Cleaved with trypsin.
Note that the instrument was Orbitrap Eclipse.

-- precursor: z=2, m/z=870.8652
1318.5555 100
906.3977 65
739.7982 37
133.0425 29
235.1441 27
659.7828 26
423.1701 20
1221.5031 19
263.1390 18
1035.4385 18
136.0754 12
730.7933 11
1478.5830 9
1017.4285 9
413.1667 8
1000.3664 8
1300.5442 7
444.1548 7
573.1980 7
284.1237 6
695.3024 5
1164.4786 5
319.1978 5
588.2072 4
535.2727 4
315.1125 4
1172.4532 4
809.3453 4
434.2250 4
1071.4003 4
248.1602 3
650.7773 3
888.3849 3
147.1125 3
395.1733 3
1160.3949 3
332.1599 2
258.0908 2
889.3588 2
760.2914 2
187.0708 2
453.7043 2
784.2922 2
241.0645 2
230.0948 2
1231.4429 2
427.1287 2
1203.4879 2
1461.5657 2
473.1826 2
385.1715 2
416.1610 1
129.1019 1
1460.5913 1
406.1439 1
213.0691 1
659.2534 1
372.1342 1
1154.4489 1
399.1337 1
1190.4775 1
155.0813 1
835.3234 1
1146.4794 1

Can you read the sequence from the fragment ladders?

Taking the precursor at m/z 870.8652 with its charge of 2+, we get a neutral mass of 1739.716 Da.

The y ions, taken from the C-terminus, build up from water plus a proton (19.018):
y1 147.1125: +128.0947 = K
y2 248.1602: +101.0477 = T
y3 319.1978: +71.0376 = A
y4 434.2250: +115.0272 = D
y5 535.2727: +101.0477 = T
y6 695.3024: +160.0297 = C(+57.02)
y7 809.3453: +114.0429 = N
y8 906.3977: +97.0524 = P
y9 1035.4385: +129.0408 = E
y10 1164.4786: +129.0401 = E
y11 1221.5031: +57.0245 = G
y12 1318.5555: +97.0524 = P
y13 1478.5830: +160.0275 = C(+57.02)
From the last y ion to the intact peptide (MH+): 262.14 = a gap, perhaps V + Y

b series, N-terminal end first, starting from the mass of a proton (1.007):
b2 263.1390: +262.1317 = a gap, perhaps V + Y
b3 423.1701: +160.0311 = C(+57.02)
b? 835.3234: +412.1533 = a gap (residues unknown)

Combined: [gap 262.1317]C(cam)PGEEPNC(cam)TDATK. These steps give only the mass of each gap.

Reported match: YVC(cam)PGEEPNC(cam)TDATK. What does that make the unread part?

YV weighs 262.132, for the gap of 262.1317.
Total: 1739.713 Da calculated, 1739.716 Da from the precursor.

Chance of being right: 0.99
Annotated peaks: 129.1019 = y1-H2O, 133.0425 = Imm-C(cam), 136.0754 = Imm-Y, 147.1125 = y1, 155.0813 = internal PG, 187.0708 = internal GE, 230.0948 = internal C(cam)P-CO, 235.1441 = a2, 248.1602 = y2, 258.0908 = internal C(cam)P, 263.1390 = b2, 284.1237 = internal PGE, 315.1125 = internal C(cam)PG, 319.1978 = y3, 372.1342 = internal PNC(cam), 395.1733 = a3, 413.1667 = internal PGEE, 423.1701 = b3, 434.2250 = y4, 444.1548 = internal C(cam)PGE, 453.7043 = y8 2+, 473.1826 = internal PNC(cam)T, 535.2727 = y5, 588.2072 = internal PNC(cam)TD, 650.7773 = y12-H2O 2+, 659.7828 = y12 2+, 695.3024 = y6, 730.7933 = y13-H2O 2+, 739.7982 = y13 2+, 809.3453 = y7, 835.3234 = b7, 888.3849 = y8-H2O, 906.3977 = y8, 1017.4285 = y9-H2O, 1035.4385 = y9, 1146.4794 = y10-H2O, 1164.4786 = y10, 1203.4879 = y11-H2O, 1221.5031 = y11, 1300.5442 = y12-H2O, 1318.5555 = y12, 1461.5657 = y13-NH3, 1478.5830 = y13